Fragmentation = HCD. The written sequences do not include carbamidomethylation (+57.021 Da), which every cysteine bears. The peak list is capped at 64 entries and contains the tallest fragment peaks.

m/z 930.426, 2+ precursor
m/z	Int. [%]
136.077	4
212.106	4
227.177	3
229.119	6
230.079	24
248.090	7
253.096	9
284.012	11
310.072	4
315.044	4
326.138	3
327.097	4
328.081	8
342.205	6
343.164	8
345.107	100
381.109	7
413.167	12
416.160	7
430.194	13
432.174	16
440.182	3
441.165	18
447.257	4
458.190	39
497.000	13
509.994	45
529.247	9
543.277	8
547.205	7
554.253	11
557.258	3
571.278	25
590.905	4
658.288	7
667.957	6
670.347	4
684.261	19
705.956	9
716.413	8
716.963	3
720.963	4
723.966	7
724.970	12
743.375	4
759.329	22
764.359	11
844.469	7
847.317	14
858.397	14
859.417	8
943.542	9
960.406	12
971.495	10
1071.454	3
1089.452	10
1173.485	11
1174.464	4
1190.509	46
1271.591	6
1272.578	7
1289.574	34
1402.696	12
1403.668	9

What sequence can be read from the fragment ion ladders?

Precursor m/z 930.426, charge 2+, neutral mass 1858.837 Da.

From a start of water plus a proton (19.018), the y ions read from the C-terminal end:
y2 248.090: +229.072 = a gap that could be D + N
y4 432.174: +184.084 = a gap that could be P + S
y5 547.205: +115.031 = D
y6 684.261: +137.056 = H
y7 847.317: +163.056 = Y
y8 960.406: +113.089 = L/I
y9 1089.452: +129.046 = E
y10 1190.509: +101.057 = T
y11 1289.574: +99.065 = V
Whole peptide (MH+) minus the last y ion: 570.27 = an unassigned stretch

Starting from a proton (1.007), the b series reads from the N-terminus:
b2 230.079: +229.072 = a gap that could be D + N
b3 345.107: +115.028 = D
b4 458.190: +113.083 = L/I
b5 571.278: +113.088 = L/I
b6 670.347: +99.069 = V

Putting the steps together: <gap 229.072>DLLVTELYHD<gap 184.084><gap 229.072>. This is not a full sequence. L stands for leucine or isoleucine, which have the same mass.

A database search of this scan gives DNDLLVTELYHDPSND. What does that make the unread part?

229.072: DN, 229.070 by calculation
184.084: PS, 184.085 by calculation
229.072: ND, 229.070 by calculation
Total: 1858.822 Da calculated, 1858.837 Da from the precursor.

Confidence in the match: 0.99
Annotated peaks: {"248.090": "y2", "432.174": "y4", "547.205": "y5", "684.261": "y6", "847.317": "y7", "960.406": "y8", "1089.452": "y9", "1190.509": "y10", "1289.574": "y11", "230.079": "b2", "345.107": "b3", "458.190": "b4", "571.278": "b5", "670.347": "b6", "1071.454": "y9-H2O", "1173.485": "y10-NH3", "327.097": "b3-H2O", "328.081": "b3-NH3", "440.182": "b4-H2O", "441.165": "b4-NH3", "554.253": "b5-NH3", "430.194": "a4", "543.277": "a5", "227.177": "int. LL", "229.119": "int. DL", "253.096": "int. HD", "342.205": "int. DLL", "343.164": "int. NDL", "416.160": "int. YHD", "529.247": "int. LYHD", "136.077": "imm. Y"}